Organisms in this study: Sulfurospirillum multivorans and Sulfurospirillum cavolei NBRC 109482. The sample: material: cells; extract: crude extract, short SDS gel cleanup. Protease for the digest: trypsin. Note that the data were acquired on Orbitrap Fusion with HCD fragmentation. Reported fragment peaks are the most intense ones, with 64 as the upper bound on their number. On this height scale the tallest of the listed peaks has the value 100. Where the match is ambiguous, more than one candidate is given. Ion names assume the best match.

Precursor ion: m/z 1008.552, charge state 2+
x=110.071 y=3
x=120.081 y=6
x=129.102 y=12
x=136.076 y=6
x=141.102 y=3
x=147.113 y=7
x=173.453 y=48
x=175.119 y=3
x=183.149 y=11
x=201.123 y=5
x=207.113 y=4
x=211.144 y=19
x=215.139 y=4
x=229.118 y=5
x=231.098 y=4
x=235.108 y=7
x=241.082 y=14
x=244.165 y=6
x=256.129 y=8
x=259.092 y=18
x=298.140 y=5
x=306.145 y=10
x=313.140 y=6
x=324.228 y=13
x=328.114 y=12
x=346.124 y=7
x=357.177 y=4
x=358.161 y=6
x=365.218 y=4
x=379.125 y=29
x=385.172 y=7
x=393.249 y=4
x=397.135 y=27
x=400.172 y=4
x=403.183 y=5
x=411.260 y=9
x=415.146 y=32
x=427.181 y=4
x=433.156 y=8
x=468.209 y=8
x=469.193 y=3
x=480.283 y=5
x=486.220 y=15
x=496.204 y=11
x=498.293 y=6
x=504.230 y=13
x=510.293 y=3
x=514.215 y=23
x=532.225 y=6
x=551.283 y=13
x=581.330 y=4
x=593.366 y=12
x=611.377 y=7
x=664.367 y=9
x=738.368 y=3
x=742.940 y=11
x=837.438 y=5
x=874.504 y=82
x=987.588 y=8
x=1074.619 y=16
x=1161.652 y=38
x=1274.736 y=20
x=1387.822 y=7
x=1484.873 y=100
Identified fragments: 147.113 (y1 +K), 365.218 (y3 +AF), 551.283 (y5 +GE), 664.367 (y6 +L), 874.504 (y8 +PL), 987.588 (y9 +I), 1074.619 (y10 +S), 1161.652 (y11 +S), 581.330 (y11^2), 1274.736 (y12 +L), 1387.822 (y13 +L), 1484.873 (y14 +P), 742.940 (y14^2), 259.092 (b2 +EE), 346.124 (b3 +S), 433.156 (b4 +S), 532.225 (b5 +V), 129.102 (y1-H2O), 241.082 (b2-H2O), 328.114 (b3-H2O), 415.146 (b4-H2O), 514.215 (b5-H2O), 837.438 (b8-H2O), 231.098 (a2), 504.230 (a5), 183.149 (int. PL-CO), 201.123 (int. LS), 211.144 (int. PL), 324.228 (int. PLL), 403.183 (int. ESSV), 411.260 (int. PLLS), 498.293 (int. PLLSS), 510.293 (int. PLLGE), 611.377 (int. PLLSSI), 120.081 (imm. F)
Proposed sequence: EESSVPLLSSIPLLGEAFK
Certainty: 0.99
Modifications: none
Monoisotopic mass: 2015.0827 Da
Share of listed intensity explained: 68%
Source protein: Type II secretion system protein D (SMUL_1492, A0AA86AN03)
Position in protein: 451-469
Observed mass: 2015.089 Da
Residues the ladder does not order: P12-L13, G15-E16, A17-F18